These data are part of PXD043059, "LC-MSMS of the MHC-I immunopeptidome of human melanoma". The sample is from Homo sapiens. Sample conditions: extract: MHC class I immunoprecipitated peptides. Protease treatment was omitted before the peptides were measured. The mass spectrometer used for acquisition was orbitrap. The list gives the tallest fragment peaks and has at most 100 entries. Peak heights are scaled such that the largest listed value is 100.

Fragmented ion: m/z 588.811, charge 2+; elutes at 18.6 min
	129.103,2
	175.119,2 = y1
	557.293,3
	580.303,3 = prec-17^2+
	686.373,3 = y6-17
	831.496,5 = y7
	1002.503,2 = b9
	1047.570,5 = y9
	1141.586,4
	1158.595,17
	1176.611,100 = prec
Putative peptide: ESEKPRGFAR
ID confidence: 90%
PTMs: none | Formula: C50H81N17O16 | Bonds covered: 3 of 9 | Protein: Chromobox protein homolog 1 (CBX1, P83916) | Position in protein: 106-115 | Organism: Homo sapiens | Precursor neutral mass: 1175.607 Da | Order not shown by the fragments: S2-E3, K4-A9